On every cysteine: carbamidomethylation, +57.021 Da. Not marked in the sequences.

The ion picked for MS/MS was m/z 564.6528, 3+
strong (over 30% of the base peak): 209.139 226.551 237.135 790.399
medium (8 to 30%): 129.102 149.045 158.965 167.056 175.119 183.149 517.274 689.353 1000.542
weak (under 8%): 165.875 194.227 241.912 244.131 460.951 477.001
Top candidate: HVLVDKPITATAAEAR
Probability correct: 90%
Modifications: none; Mass error: -0.0 ppm; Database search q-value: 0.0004; Protein match: NAD-binding protein (FOMPIDRAFT_99835, S8FX14); Precursor neutral mass: 1690.937 Da
What each peak is: y1 = 175.119, a2 = 209.139, b2 = 237.135, internal DK = 244.131, y5 = 517.274, y7 = 689.353, y8 = 790.399, y10 = 1000.542

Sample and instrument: The origin of the sample is Fomitopsis pinicola. The proteins had been digested by trypsin. The spectra were recorded on Orbitrap Exploris 480.